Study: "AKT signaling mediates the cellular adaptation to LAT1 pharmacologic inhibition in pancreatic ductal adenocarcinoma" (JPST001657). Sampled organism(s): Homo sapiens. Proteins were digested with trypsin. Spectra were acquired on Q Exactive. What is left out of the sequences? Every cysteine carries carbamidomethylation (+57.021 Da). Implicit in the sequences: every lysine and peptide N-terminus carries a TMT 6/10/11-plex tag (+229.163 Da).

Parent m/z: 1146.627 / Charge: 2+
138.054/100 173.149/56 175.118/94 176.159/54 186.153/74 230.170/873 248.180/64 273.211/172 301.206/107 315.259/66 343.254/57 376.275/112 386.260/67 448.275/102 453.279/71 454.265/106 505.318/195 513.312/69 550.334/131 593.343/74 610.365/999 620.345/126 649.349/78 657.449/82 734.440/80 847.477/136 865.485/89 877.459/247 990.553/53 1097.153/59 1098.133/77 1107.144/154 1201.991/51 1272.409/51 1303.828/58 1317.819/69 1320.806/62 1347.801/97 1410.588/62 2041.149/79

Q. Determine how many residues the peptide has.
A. Length: 18 residues.

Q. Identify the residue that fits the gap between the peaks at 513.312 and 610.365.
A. Difference 97.053, in line with proline (P) (residue mass 97.053).

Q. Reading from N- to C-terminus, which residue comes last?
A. R, that is, arginine.

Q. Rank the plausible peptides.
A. AFGSGIDIKPGT(ph)PPIAGR
Match confidence: 0.99
Close rivals: none found

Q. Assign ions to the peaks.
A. 175.118 [y1], 230.170 [intact tag], 273.211 [a1], 301.206 [b1], 448.275 [b2], 513.312 [y5], 593.343 [y6-NH3], 610.365 [y6], 649.349 [b5], 847.477 [y9-H3PO4], 877.459 [b7], 1317.819 [y11-H3PO4], 1347.801 [b9]

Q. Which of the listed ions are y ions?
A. y1, y5 and y6.

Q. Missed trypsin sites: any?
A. Zero missed sites.

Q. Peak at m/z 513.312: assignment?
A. That peak, m/z 513.312, is y5: the last 5 residues (PIAGR), charge 1+.